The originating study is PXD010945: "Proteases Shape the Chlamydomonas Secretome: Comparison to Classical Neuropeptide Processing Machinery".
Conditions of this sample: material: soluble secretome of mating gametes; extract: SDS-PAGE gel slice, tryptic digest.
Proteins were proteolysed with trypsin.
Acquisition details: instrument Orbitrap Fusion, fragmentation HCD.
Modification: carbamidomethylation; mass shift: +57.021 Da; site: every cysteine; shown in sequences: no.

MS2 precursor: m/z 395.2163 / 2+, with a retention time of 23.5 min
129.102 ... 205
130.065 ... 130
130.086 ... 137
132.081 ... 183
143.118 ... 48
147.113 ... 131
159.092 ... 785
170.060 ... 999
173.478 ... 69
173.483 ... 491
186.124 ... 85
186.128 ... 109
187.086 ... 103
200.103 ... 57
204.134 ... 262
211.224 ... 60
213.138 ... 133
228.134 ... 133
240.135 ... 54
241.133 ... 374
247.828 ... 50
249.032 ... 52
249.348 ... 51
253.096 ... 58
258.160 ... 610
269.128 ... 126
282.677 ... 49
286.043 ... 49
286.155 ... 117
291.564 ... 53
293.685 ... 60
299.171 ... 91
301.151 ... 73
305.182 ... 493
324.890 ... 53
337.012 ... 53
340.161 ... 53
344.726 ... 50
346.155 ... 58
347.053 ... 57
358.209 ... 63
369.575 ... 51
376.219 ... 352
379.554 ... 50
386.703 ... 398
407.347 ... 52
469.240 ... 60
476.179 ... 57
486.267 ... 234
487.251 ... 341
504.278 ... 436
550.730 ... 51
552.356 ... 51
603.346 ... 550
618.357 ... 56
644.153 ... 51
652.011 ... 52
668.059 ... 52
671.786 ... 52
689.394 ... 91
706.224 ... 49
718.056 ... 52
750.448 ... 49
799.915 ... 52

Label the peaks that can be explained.
147.11 -> y1 +K, 204.13 -> y2 +G, 305.18 -> y3 +T, 376.22 -> y4 +A, 504.28 -> y5 +Q, 603.35 -> y6 +V, 286.16 -> b2 +WV, 129.10 -> y1-H2O, 130.09 -> y1-NH3, 186.12 -> y2-H2O, 358.21 -> y4-H2O, 486.27 -> y5-H2O, 487.25 -> y5-NH3, 258.16 -> a2, 386.70 -> p-NH3^2, 200.10 -> int(QA), 228.13 -> int(VQ), 299.17 -> int(VQA), 301.15 -> int(QAT), 159.09 -> Imm-W

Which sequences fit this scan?
WVQATGK
Match confidence: confident